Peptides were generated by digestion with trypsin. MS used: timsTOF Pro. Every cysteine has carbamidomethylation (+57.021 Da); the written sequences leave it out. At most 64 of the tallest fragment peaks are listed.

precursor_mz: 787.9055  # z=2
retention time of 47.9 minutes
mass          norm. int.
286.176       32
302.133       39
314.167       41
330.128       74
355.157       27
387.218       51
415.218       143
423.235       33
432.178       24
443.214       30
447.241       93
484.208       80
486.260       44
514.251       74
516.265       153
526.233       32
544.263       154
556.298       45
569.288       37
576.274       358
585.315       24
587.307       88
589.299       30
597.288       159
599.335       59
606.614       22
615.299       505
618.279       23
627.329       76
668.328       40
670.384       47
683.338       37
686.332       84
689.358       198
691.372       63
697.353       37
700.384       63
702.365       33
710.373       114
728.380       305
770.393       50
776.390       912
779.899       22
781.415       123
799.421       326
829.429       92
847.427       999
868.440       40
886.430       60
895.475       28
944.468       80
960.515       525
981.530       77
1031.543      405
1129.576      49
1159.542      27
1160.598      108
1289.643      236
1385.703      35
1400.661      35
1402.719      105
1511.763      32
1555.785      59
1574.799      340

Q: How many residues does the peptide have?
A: 15 amino acid residues.

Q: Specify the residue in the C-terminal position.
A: Arginine, R.

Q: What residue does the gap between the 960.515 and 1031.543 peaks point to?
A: Gap: 71.028 | Match: alanine (A) | Residue mass: 71.037

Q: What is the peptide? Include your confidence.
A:
1. TALEEALASIENGTR (near certain)

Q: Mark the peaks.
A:
b3 286.176
int(EEA) 330.128
b4 415.218
int(ALEE) 443.214
a5 516.265
b5 544.263
y5 576.274
a6 587.307
b6-H2O 597.288
b6 615.299
y6 689.358
a7 700.384
b7-H2O 710.373
b7 728.380
y7 776.390
b8-H2O 781.415
b8 799.421
y8 847.427
b9-H2O 868.440
y9 960.515
b10-H2O 981.530
y10 1031.543
y11 1160.598
y12 1289.643
y13-NH3 1385.703
y13 1402.719
precursor 1574.799

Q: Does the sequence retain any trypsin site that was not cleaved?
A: It has none.

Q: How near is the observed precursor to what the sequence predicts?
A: Theoretical m/z 787.9047; mass error +1.1 ppm.

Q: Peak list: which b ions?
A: b3, b4, b5, b6, b7 and b8.

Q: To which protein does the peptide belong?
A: Cystathionine gamma-lyase (SAMN05444388_109104, A0A1M5S338), residues 54 to 68.